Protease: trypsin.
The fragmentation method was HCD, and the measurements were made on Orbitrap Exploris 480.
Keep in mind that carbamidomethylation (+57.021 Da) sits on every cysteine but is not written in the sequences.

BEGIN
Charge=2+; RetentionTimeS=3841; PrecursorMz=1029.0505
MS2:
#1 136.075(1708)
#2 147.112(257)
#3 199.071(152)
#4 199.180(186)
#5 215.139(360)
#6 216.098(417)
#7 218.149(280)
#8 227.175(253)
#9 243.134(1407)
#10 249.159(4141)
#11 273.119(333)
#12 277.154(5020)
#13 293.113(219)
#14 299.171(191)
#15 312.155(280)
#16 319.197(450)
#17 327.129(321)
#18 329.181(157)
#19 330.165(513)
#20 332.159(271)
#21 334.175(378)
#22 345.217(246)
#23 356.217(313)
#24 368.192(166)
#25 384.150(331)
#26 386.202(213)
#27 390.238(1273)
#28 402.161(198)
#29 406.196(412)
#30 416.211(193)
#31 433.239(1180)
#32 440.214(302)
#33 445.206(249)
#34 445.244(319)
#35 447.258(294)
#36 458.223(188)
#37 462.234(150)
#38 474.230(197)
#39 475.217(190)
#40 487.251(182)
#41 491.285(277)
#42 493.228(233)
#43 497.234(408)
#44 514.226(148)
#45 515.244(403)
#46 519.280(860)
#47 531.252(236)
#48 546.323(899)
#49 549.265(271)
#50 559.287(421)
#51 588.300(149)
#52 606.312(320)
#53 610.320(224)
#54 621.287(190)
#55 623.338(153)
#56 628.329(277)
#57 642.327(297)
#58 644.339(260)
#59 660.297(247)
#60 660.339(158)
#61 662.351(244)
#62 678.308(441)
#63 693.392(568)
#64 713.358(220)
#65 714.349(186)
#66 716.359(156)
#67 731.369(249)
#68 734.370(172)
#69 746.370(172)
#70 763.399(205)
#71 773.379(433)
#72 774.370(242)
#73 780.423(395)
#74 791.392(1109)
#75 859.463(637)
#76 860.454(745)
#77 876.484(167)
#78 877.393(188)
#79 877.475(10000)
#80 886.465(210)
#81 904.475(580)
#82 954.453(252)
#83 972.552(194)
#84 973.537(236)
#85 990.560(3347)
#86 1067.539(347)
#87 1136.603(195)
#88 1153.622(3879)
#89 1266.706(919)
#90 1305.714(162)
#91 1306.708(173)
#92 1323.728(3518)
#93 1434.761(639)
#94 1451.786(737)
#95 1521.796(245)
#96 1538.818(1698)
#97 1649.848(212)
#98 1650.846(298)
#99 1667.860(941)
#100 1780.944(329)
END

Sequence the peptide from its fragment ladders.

The uncharged mass of the precursor at m/z 1029.0505 (2+) is 2056.086 Da.

The y ions, taken from the C-terminus, build up from water plus a proton (19.018):
y1 147.112: +128.094 = K
y2 218.149: +71.037 = A
y3 319.197: +101.048 = T
y4 433.239: +114.042 = N
y5 546.323: +113.084 = L/I
y6 693.392: +147.069 = F
y7 780.423: +87.031 = S
y8 877.475: +97.052 = P
y9 990.560: +113.085 = L/I
y10 1153.622: +163.062 = Y
y11 1266.706: +113.084 = L/I
y12 1323.728: +57.022 = G
y13 1451.786: +128.058 = Q
y14 1538.818: +87.032 = S
y15 1667.860: +129.042 = E
y16 1780.944: +113.084 = L/I
End of the y ladder to MH+: 276.15 = a mass that would fit L/I + Y

Here is the b series, read from the N-terminus and starting from a proton (1.007):
b2 277.154: +276.147 = a mass that would fit L/I + Y
b3 390.238: +113.084 = L/I
b4 519.280: +129.042 = E
b5 606.312: +87.032 = S
b6 734.370: +128.058 = Q
b7 791.392: +57.022 = G
b8 904.475: +113.083 = L/I
b9 1067.539: +163.064 = Y

These singly charged ions give only part of the sequence: <276.147>LESQGLYLPSFLNTAK. L = Leu or Ile.

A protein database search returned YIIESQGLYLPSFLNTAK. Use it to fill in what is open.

276.147: YI, 276.147 by calculation
Whole peptide: calculated 2056.088 Da, measured 2056.086.

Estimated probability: 99%
Identified fragments:
ion	m/z
immonium Y	136.075
y1	147.112
II-28 internal	199.180
IE-28 internal	215.139
SQ internal	216.098
y2	218.149
II internal	227.175
IE internal	243.134
a2	249.159
SQG internal	273.119
b2	277.154
QGL internal	299.171
IES-18 internal	312.155
y3	319.197
LNT internal	329.181
IES internal	330.165
PSF internal	332.159
GLY internal	334.175
IIE internal	356.217
SQGL internal	386.202
b3	390.238
ESQG internal	402.161
y4-17	416.211
y4	433.239
LPSF internal	445.244
GLYL internal	447.258
IESQ internal	458.223
QGLY internal	462.234
a4	491.285
b4	519.280
y5	546.323
PSFLN internal	559.287
b5-18	588.300
b5	606.312
y6	693.392
b6-18	716.359
b6	734.370
y7-17	763.399
b7-18	773.379
b7-17	774.370
y7	780.423
b7	791.392
y8-18	859.463
y8-17	860.454
a8	876.484
y8	877.475
b8-18	886.465
b8	904.475
y9-18	972.552
y9-17	973.537
y9	990.560
b9	1067.539
y10-17	1136.603
y10	1153.622
y11	1266.706
y12-18	1305.714
y12-17	1306.708
y12	1323.728
y13-17	1434.761
y13	1451.786
y14-17	1521.796
y14	1538.818
y15-18	1649.848
y15-17	1650.846
y15	1667.860
y16	1780.944